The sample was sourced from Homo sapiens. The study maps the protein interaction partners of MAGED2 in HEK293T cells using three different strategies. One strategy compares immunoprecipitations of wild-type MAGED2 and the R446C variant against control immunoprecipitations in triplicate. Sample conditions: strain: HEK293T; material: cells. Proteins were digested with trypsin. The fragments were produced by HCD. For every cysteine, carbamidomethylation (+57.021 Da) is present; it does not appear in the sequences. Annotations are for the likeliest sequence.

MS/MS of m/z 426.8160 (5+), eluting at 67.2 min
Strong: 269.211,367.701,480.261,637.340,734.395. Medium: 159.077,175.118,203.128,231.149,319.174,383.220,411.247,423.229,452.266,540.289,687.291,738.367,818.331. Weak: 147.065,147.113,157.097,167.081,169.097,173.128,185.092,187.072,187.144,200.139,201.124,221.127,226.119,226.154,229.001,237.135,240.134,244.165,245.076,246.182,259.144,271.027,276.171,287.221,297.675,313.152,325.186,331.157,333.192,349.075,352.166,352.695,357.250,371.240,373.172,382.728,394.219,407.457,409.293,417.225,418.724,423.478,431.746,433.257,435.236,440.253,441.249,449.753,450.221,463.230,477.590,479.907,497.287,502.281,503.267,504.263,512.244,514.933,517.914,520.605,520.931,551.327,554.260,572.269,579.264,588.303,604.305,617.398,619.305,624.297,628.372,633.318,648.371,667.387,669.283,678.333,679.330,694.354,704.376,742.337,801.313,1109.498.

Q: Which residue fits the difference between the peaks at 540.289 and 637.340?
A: The gap equals 97.051 and corresponds to proline (P), which has a residue mass of 97.053.

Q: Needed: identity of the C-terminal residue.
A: Arginine, R.

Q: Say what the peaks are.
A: 175.118: y1, 411.247: y3, 540.289: y4, 637.340: y5, 319.174: y5^2, 734.395: y6, 367.701: y6^2, 1109.498: y9, 619.305: y10^2, 517.914: y13^3, 276.171: b2, 333.192: b3, 480.261: b4, 694.354: b6, 633.318: b11^2, 394.219: y3-17, 259.144: b2-17, 463.230: b4-17, 452.266: a4, 159.077: internal-DA-28, 187.072: internal-DA, 237.135: internal-HV, 245.076: internal-ED, 352.166: internal-FGF, 373.172: internal-KED

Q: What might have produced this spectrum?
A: KFGFVDAQKEDMPPEHVR
Certainty: 99%